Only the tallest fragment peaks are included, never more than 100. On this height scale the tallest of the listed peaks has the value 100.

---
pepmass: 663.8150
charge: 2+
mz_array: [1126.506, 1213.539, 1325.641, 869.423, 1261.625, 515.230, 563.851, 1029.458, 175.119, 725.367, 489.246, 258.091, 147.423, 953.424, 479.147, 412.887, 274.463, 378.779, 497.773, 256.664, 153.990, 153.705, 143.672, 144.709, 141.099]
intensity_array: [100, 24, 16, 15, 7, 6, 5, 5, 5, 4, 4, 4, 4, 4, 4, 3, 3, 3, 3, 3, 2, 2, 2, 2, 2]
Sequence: ISPC(cam)GSHVAAGDR
How sure: 99%
Also possible: none
PTMs: carbamidomethylation on C4
Precursor error: +0.6 ppm
From protein: Mitogen-activated protein kinase-binding protein 1 (LOC113502505, A0A7E5WGS8)
Taxon: Trichoplusia ni
Precursor neutral mass: 1325.615 Da
Matched peaks:
1126.51	y(11)
1213.54	y(12)
869.42	y(9)
515.23	b(5)
1029.46	y(10)
175.12	y(1)
725.37	y(7)
489.25	y(5)
258.09	internal-PC(cam)

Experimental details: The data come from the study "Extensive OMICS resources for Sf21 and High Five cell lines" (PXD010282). The study covers Spodoptera frugiperda and Trichoplusia ni. The proteins underwent trypsin digestion. Charge deconvolution was applied to those fragments whose charge was readable.